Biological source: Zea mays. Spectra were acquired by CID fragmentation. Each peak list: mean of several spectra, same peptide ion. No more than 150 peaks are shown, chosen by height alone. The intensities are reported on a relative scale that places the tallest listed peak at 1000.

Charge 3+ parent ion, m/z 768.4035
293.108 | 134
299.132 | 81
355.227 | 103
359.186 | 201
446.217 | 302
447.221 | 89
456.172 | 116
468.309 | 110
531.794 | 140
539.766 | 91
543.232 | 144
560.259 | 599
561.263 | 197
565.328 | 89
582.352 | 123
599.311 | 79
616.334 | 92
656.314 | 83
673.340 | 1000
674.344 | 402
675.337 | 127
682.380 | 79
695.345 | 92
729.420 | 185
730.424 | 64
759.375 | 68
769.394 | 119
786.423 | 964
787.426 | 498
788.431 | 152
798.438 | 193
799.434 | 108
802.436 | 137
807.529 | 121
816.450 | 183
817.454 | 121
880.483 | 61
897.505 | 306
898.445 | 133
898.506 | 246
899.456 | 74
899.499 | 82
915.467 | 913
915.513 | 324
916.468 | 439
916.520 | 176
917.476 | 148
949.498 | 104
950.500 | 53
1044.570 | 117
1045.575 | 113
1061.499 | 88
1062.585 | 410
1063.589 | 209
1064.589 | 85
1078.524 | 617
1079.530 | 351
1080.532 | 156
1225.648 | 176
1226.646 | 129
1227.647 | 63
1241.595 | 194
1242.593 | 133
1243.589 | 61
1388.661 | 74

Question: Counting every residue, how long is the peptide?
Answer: 20 residues.

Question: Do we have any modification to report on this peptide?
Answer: The answer is no.

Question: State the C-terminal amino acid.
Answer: Lysine, i.e. K.

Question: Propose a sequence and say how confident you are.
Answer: LGLALNFSVFYYEILNSPDK (very strong)

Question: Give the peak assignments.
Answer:
293.108	YE internal
299.132	NSP internal
355.227	b4
359.186	y3
446.217	y4
447.221	y4 isotope
456.172	YYE internal
468.309	b5
539.766	y9++
543.232	y5-NH3
560.259	y5
561.263	y5 isotope
565.328	b6-NH3
582.352	b6
656.314	y6-NH3
673.340	y6
674.344	y6 isotope
675.337	y6 2nd isotope
729.420	b7
730.424	b7 isotope
786.423	y7
787.426	y7 isotope
788.431	y7 2nd isotope
798.438	b8-H2O
799.434	b8-H2O isotope
816.450	b8
817.454	b8 isotope
897.505	b9-H2O
898.445	y8-NH3
898.506	b9-H2O isotope
899.456	y8-NH3 isotope
899.499	b9-H2O 2nd isotope
915.467	y8
915.513	b9
916.468	y8 isotope
916.520	b9 isotope
917.476	y8 2nd isotope
1044.570	b10-H2O
1045.575	b10-H2O isotope
1061.499	y9-NH3
1062.585	b10
1063.589	b10 isotope
1064.589	b10 2nd isotope
1078.524	y9
1079.530	y9 isotope
1080.532	y9 2nd isotope
1225.648	b11
1226.646	b11 isotope
1227.647	b11 2nd isotope
1241.595	y10
1242.593	y10 isotope
1243.589	y10 2nd isotope
1388.661	y11

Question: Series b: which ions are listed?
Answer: b4, b5, b6, b7, b8, b9, b10 and b11.

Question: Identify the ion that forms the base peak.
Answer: For m/z 673.340, the assignment is y6: the last 6 residues (LNSPDK), charge 1+.

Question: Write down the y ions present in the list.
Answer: y3, y4, y5, y6, y7, y8, y9, y10 and y11.

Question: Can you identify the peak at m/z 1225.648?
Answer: The ion at m/z 1225.648 is b11, corresponding to the first 11 residues (LGLALNFSVFY), charge 1+.